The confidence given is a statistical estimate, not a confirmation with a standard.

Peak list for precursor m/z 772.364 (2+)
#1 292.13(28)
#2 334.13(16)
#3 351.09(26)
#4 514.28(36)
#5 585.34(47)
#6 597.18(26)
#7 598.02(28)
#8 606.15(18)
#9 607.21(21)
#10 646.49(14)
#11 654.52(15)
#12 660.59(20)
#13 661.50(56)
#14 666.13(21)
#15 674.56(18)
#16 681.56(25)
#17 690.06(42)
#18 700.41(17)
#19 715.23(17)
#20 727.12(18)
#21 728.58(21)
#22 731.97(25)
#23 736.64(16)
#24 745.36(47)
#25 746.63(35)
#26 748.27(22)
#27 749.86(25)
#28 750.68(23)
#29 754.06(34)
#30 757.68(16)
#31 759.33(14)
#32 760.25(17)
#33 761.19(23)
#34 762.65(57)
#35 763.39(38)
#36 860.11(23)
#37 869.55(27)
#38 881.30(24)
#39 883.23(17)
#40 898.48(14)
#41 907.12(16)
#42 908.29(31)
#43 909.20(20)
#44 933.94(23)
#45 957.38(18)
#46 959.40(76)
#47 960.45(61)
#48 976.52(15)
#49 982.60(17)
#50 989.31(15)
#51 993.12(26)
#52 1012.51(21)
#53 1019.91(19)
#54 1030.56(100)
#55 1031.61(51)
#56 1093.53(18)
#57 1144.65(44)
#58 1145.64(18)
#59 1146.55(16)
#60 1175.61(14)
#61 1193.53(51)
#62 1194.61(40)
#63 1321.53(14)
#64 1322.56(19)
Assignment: EHIAFFDVAYQGF
Confidence: 99%
PTMs: none
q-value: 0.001
Species: Ceratopteris richardii
Neutral mass: 1542.713 Da
Specificity: one end was not made by the enzyme
What each peak is: 334.13 = y3-NH3; 351.09 = y3; 514.28 = y4; 585.34 = y5; 661.50 = b11++; 690.06 = b12++; 745.36 = b6; 763.39 = p-H2O++; 959.40 = b8; 1012.51 = b9-H2O; 1030.56 = b9; 1031.61 = b9 13C; 1093.53 = y9; 1175.61 = b10-H2O; 1193.53 = b10; 1194.61 = b10 13C; 1321.53 = b11

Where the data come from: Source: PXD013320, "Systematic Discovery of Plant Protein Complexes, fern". The sample was obtained from Ceratopteris richardii. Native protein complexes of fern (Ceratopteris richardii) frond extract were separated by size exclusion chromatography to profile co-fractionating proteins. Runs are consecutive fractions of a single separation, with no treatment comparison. Recorded for this sample: run type: fraction series; material: frond extract; extract: native extract, size exclusion chromatography. Cleaved with trypsin. The measurements were made on Orbitrap Fusion. Fragment masses are of low resolution, good to about 0.5 m/z.